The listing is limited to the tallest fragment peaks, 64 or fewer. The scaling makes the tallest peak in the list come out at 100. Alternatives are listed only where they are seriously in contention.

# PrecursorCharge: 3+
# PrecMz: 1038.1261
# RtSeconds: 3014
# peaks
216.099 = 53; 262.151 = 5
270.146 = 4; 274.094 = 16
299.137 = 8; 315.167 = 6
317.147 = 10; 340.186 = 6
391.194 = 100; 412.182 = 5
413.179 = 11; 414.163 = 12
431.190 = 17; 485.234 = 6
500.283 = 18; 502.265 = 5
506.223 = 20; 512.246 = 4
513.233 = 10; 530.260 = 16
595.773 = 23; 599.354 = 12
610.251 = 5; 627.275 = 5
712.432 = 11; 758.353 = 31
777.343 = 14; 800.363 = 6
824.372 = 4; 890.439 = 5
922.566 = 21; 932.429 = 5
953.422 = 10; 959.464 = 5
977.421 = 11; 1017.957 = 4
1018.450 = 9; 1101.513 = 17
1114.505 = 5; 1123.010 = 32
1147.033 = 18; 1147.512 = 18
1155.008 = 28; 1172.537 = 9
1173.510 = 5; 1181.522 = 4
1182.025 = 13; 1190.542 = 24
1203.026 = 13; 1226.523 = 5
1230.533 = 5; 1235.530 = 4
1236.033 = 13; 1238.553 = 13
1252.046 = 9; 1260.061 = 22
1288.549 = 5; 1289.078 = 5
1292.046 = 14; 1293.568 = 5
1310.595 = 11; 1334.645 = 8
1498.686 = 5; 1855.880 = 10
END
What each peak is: y3+ +SRE (391.194), y4+ +D (506.223), y6+ +RD (777.343), y10+ (1190.542), y10++ (595.773), y13++ +PLD (758.353), y19++ (1155.008), y21++ +NC[Carbamidomethyl] (1292.046), b2+ +TN (216.099), b3+ +T (317.147), b4+ +N (431.190), b5+ +V (530.260), y10-H2O+ (1172.537), y10-NH3+ (1173.510), y11-NH3+ (1288.549), y13-NH3+ (1498.686), y19-CH4SO++ (1123.010), y20-NH3++ (1226.523), b3-H2O+ (299.137), b4-H2O+ (413.179), b4-NH3+ (414.163), b5-H2O+ (512.246), b5-NH3+ (513.233), b6-NH3+ (627.275), a5+ (502.265), internal TNV (315.167), internal PIE (340.186)
Best candidate: TNTNVNC[Carbamidomethyl]PIEC[Carbamidomethyl]FM[Oxidation]PLDVQADRDDSRE
Confidence: fairly confident
Runners-up: none
Modified residues: carbamidomethylation on C7, carbamidomethylation on C11 and oxidation on M13
Calculated monoisotopic mass: 3111.3332 Da
Matched intensity: 57%
Backbone bonds with an ion: 10 of 25
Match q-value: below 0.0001
Protein match: Fibronectin (Fn1, P11276)
Protein's organism: Mus musculus

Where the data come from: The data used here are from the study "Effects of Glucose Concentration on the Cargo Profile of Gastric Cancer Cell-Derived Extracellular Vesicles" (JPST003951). The material is from Mus musculus. Sample details: strain: GAN-KP gastric cancer cells; material: extracellular vesicles from conditioned medium. Proteins were cut into peptides with trypsin. Mass spectrometer: Q Exactive.